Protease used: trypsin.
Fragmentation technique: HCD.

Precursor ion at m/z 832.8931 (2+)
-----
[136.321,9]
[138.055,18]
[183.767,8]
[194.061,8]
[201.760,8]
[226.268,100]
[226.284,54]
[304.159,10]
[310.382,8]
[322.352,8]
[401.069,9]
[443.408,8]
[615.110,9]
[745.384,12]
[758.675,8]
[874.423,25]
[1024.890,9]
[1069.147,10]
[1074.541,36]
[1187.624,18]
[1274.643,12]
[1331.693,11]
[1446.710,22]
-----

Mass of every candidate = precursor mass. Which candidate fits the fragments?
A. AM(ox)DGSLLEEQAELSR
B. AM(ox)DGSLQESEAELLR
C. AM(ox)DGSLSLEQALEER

C, AM(ox)DGSLSLEQALEER. A count of matched b and y ions gives 5 for A, 5 for B and 8 for C.

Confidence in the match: very high, 99%
What each peak is: 304.159: y2, 745.384: y6, 874.423: y7, 1074.541: y9, 1187.624: y10, 1274.643: y11, 1331.693: y12, 1446.710: y13